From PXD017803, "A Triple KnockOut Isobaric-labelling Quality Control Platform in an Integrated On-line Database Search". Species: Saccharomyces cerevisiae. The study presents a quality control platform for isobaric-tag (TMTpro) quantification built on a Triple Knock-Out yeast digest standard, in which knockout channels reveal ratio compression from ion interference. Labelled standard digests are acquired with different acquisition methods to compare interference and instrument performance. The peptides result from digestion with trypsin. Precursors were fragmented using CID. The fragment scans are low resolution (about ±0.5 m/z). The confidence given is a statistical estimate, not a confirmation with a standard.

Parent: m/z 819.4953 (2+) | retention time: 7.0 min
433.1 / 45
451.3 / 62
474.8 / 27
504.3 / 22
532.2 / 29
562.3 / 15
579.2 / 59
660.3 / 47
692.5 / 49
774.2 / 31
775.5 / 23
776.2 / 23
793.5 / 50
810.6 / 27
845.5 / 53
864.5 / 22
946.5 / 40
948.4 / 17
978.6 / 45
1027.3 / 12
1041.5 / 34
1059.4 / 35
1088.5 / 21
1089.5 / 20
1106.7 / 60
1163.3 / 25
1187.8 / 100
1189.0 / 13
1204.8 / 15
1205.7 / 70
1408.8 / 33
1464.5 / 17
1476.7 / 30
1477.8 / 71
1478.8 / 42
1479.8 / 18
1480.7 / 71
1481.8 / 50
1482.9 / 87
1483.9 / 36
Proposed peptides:
1. [+304.2054]-QVQNATLQK[+304.2054] - very high, 99%
Molecular formula: C57[13C]14H124N20[15N]2O21; Calculated mass: 1636.9722 Da; Mass error: +2.4 ppm; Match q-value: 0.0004; Organism: Saccharomyces cerevisiae; Neutral mass: 1636.976 Da; Order taken from the database: none
Annotated peaks: 451.3 y1 | 504.3 a2 | 532.2 b2 | 562.3 y2-NH3 | 579.2 y2 | 660.3 b3 | 692.5 y3 | 775.5 y4-H2O | 793.5 y4 | 810.6 precursor-H2O 2+ | 845.5 b5 | 864.5 y5 | 946.5 b6 | 978.6 y6 | 1041.5 b7-H2O | 1059.4 b7 | 1088.5 y7-H2O | 1106.7 y7 | 1187.8 b8 | 1205.7 y8